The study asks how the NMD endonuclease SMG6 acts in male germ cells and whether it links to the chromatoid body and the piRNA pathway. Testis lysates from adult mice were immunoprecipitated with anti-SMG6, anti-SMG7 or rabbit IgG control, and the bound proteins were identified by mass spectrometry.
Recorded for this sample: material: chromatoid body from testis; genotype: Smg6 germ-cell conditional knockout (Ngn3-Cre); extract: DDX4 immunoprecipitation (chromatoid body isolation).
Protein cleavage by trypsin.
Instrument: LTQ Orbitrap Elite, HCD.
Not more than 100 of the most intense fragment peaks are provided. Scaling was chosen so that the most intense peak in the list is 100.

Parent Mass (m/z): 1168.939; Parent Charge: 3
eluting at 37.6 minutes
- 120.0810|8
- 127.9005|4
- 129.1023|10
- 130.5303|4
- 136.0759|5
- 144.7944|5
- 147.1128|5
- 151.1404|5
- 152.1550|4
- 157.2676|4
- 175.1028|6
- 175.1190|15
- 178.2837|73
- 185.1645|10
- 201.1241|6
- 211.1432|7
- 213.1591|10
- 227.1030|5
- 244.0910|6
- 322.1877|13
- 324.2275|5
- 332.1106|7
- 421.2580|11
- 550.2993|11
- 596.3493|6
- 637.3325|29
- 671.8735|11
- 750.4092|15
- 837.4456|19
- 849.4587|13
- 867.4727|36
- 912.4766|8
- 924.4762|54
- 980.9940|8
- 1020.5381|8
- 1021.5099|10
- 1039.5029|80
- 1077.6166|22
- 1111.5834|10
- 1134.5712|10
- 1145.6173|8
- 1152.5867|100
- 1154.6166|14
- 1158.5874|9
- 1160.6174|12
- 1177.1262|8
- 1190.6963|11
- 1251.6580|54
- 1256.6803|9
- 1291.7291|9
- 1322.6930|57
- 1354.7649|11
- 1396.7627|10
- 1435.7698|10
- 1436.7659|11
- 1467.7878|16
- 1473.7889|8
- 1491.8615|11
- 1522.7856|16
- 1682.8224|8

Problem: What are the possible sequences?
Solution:
* LVFSPHSVPLLTSLSEDC[+57.0215]SLAVLDSSLSEVFR (prob. 0.99)

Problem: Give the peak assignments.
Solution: F immonium at 120.08 | y1 at 175.12 | a2 at 185.16 | internal-SL at 201.12 | internal-PL at 211.14 | b2 at 213.16 | y2 at 322.19 | internal-PLL at 324.23 | internal-SED at 332.11 | y3 at 421.26 | y4 at 550.30 | y5 at 637.33 | y6 at 750.41 | y7 at 837.45 | b8-H2O at 849.46 | b8 at 867.47 | y8 at 924.48 | y9-H2O at 1021.51 | y9 at 1039.50 | b10 at 1077.62 | y10-H2O at 1134.57 | y10 at 1152.59 | b22++ at 1177.13 | b11 at 1190.70 | y11 at 1251.66 | b12 at 1291.73 | y12 at 1322.69 | y13 at 1435.77 | y13 13C at 1436.77 | b14 at 1491.86 | y14 at 1522.79 | y15 at 1682.82

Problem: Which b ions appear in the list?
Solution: b2, b8, b10, b11, b12, b14 and b22.

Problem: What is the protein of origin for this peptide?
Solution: Methylosome protein WDR77 (Wdr77, Q99J09), residues 261 to 292.

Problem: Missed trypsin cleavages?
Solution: No missed sites.